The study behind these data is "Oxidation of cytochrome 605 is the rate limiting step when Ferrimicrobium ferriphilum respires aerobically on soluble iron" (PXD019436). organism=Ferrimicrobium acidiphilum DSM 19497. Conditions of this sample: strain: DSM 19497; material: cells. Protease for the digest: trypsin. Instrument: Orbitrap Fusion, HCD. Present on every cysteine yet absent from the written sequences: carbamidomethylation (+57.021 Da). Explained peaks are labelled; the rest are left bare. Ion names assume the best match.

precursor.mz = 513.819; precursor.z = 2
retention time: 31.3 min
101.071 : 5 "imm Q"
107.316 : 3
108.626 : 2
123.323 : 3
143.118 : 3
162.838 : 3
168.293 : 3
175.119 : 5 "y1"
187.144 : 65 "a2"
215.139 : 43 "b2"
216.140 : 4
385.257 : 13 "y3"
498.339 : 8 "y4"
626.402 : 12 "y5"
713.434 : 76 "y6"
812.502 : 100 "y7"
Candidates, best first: {"TLVSQLPIR": 0.99}
Modifications: none
Cleavages seen: 6 of 8
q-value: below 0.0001
Source protein: NADH-quinone oxidoreductase subunit N (nuoN, A0A0D8FXH9)
Measured neutral mass: 1025.623 Da
Cleavage: one end was not made by the enzyme
Order taken from the database: T1-L2, P7-I8